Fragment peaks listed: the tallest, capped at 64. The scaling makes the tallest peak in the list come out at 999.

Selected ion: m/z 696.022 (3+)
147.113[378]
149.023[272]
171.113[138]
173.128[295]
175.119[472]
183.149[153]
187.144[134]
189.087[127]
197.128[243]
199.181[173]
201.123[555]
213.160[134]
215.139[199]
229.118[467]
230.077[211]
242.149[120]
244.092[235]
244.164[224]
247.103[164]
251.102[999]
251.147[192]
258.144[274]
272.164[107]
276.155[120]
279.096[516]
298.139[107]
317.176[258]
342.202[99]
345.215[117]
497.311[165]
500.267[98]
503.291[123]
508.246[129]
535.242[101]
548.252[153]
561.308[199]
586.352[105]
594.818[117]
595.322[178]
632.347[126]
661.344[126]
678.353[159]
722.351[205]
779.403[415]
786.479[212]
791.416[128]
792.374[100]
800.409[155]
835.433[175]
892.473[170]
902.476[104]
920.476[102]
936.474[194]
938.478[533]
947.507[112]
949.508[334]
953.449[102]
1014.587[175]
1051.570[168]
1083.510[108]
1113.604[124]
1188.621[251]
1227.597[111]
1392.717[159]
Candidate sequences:
1. GGDQLQEAVHIYEELKEK | 0.90
Mods: none | Chemical formula: C91H144N24O32 | Calculated monoisotopic mass: 2085.0378 Da | Matched intensity: 16% | Bond coverage: 6 of 17 | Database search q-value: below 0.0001 | Source protein: Coatomer subunit epsilon (G4VG55) | Organism: Schistosoma mansoni | Precursor neutral mass: 2085.044 Da | Stretches of unproven order: G1-D3, Q4-V9, Y12-K16
Fragment assignments:
* 147.113 = y1
* 230.077 = b3
* 258.144 = y2-18
* 276.155 = y2
* 594.818 = y9^2
* 920.476 = y7-18
* 938.478 = y7
* 1051.570 = y8
* 1188.621 = y9

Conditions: The sample derives from Schistosoma mansoni. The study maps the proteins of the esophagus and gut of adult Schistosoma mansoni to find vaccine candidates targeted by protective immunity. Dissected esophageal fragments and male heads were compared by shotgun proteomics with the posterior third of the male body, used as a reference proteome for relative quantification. Digested with trypsin.